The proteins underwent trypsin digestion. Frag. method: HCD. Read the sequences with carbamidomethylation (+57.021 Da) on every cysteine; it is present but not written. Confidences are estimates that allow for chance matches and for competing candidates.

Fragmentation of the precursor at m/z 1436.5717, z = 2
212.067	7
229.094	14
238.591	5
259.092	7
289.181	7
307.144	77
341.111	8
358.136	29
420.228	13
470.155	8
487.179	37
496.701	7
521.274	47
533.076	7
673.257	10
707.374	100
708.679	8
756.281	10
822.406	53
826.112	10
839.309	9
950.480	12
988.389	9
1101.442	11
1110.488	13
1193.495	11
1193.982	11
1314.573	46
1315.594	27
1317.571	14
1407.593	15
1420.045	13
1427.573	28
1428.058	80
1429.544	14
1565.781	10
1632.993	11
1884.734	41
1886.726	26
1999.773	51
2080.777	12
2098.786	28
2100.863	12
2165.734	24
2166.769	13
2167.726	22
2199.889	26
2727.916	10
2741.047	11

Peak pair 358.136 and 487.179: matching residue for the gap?
With a residue mass of 129.043, glutamate (E) matches the gap of 129.043.

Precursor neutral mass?
Multiplying (m/z − 1.00728) by 2 gives a neutral mass of 2871.129 Da.

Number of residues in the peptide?
The peptide is 23 residues long.

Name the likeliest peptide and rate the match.
NNEEWTVDSCTECHCQN[+0.9840]SVTICK
Match probability: 0.99

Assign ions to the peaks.
| m/z | ion |
|---|---|
| 212.07 | b2-NH3 |
| 229.09 | b2 |
| 259.09 | int(EE) |
| 307.14 | y2 |
| 341.11 | b3-NH3 |
| 358.14 | b3 |
| 420.23 | y3 |
| 470.16 | b4-NH3 |
| 487.18 | b4 |
| 521.27 | y4 |
| 673.26 | b5 |
| 707.37 | y6 |
| 756.28 | b6-H2O |
| 822.41 | y7 |
| 950.48 | y8 |
| 988.39 | b8 |
| 1110.49 | y9 |
| 1193.50 | y19(2+) |
| 1407.59 | y11 |
| 1427.57 | parent-H2O(2+) |
| 1428.06 | parent-NH3(2+) |
| 1884.73 | y15 |
| 1999.77 | y16 |
| 2165.73 | b17 |
| 2199.89 | y18 |
| 2741.05 | y22-NH3 |

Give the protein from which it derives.
Thrombospondin-1 (THBS1, P07996), residues 327 to 349.

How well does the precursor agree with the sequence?
The calculated m/z equals 1436.5675; accordingly, the error equals +2.9 ppm.